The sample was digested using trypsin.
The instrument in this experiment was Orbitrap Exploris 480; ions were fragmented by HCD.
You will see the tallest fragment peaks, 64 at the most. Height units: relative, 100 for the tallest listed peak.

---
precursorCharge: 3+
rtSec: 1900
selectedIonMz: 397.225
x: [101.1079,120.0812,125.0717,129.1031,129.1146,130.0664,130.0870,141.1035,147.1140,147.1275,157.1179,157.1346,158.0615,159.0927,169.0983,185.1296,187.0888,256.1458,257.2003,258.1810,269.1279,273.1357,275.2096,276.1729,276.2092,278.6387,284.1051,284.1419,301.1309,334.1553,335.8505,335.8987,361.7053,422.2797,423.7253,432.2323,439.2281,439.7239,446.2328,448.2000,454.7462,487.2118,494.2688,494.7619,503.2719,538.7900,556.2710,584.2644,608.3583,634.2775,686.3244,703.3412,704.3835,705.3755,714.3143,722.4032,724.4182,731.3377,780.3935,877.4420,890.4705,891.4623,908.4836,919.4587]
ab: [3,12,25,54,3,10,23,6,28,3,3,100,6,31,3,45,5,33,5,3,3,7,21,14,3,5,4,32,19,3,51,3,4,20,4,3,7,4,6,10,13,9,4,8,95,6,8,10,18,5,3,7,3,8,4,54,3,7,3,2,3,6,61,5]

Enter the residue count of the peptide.
It contains 9 residues.

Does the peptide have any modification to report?
None to report.

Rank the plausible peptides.
LAPWNWFKK (0.99)

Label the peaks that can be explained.
- 147.1140: y1
- 275.2096: y2
- 422.2797: y3
- 608.3583: y4
- 722.4032: y5
- 361.7053: y5++
- 908.4836: y6
- 454.7462: y6++
- 503.2719: y7++
- 335.8505: y7+++
- 538.7900: y8++
- 185.1296: b2
- 129.1031: y1-H2O
- 130.0870: y1-NH3
- 257.2003: y2-H2O
- 258.1810: y2-NH3
- 705.3755: y5-NH3
- 891.4623: y6-NH3
- 446.2328: y6-NH3++
- 494.7619: y7-NH3++
- 157.1346: a2
- 141.1035: internal AP-CO
- 169.0983: internal AP
- 256.1458: internal PW-CO
- 273.1357: internal WN-CO
- 276.1729: internal FK
- 284.1419: internal PW
- 301.1309: internal WN
- 334.1553: internal WF
- 448.2000: internal NWF
- 487.2118: internal WNW
- 584.2644: internal PWNW
- 634.2775: internal WNWF
- 731.3377: internal PWNWF
- 101.1079: imm. K
- 120.0812: imm. F
- 159.0927: imm. W